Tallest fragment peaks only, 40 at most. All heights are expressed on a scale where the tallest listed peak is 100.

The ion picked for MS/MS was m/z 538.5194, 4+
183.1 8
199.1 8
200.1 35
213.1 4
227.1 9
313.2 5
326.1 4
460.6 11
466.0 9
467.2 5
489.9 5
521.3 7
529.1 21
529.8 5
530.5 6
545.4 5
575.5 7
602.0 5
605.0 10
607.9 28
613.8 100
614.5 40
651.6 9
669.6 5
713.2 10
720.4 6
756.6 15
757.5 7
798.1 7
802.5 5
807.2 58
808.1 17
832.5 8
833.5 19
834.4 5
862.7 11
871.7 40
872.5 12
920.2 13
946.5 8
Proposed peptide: AQIPETSSEYDKEKLQER
Certainty: 99%
Next best: -
PTMs: none; Molecular formula: C91H147N25O35; Matched intensity: 58%; Backbone bonds with an ion: 11 of 17; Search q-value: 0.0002; Order taken from the database: A1-Q2, Y10-D11, E13-K14, L15-R18
Peak identities:
183.1 8 b(2)-17
199.1 8 ?
200.1 35 b(2)
213.1 4 ?
227.1 9 ?
313.2 5 b(3)
326.1 4 ?
460.6 11 ?
466.0 9 y(7)^2
467.2 5 ?
489.9 5 ?
521.3 7 b(5)-18
529.1 21 ?
529.8 5 ?
530.5 6 ?
545.4 5 y(4)
575.5 7 ?
602.0 5 ?
605.0 10 y(9)^2
607.9 28 ?
613.8 100 y(15)^3
614.5 40 ?
651.6 9 y(16)^3
669.6 5 y(10)^2
713.2 10 y(11)^2
720.4 6 ?
756.6 15 y(12)^2
757.5 7 ?
798.1 7 ?
802.5 5 y(6)
807.2 58 y(13)^2
808.1 17 ?
832.5 8 ?
833.5 19 ?
834.4 5 ?
862.7 11 y(14)-18^2
871.7 40 y(14)^2
872.5 12 ?
920.2 13 y(15)^2
946.5 8 ?

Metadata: Sample details: organism: enrichment culture (Acetobacterium wieringae and Comamonas sp.); material: cells; medium: H2/bicarbonate minimal medium; treatment: no isoprene; time: 10 days. Proteins were digested with trypsin. Instrument used: Orbitrap Fusion Lumos. Fragmentation used: HCD. Low-resolution MS/MS; allow 0.5 m/z on fragment masses.